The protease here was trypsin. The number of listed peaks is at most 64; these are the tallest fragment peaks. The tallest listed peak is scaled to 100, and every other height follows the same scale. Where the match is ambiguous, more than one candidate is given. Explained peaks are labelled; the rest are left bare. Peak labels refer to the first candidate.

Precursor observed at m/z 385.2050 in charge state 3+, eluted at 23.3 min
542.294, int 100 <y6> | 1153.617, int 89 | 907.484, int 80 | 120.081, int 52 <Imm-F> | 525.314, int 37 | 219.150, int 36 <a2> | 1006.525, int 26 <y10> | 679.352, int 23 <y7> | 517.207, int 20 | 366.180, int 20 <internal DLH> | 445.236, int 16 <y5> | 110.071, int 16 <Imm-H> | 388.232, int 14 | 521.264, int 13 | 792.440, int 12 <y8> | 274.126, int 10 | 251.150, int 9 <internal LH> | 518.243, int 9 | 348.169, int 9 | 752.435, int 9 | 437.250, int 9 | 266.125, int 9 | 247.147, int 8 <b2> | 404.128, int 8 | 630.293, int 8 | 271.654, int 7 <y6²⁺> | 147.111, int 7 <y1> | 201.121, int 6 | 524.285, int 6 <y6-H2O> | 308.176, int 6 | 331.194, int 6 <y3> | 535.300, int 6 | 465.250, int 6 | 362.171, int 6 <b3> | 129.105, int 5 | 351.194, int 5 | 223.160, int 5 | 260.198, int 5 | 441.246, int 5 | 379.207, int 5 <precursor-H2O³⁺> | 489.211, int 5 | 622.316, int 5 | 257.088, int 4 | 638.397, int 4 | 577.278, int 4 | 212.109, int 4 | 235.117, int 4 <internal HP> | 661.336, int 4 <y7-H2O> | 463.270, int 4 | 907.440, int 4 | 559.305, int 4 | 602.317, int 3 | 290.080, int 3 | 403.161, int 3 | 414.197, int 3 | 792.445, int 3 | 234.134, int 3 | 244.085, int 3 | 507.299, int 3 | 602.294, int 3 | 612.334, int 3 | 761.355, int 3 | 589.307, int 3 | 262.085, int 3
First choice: FVDLHPGGPSK
Conf.: confident, 99%
Formula: C53H80N14O15
Calculated monoisotopic mass: 1152.5928 Da
Explained intensity: 45%
Cleavages seen: 8 of 10
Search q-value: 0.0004
Measured neutral mass: 1152.593 Da
Residues whose order the peaks leave open: P9-S10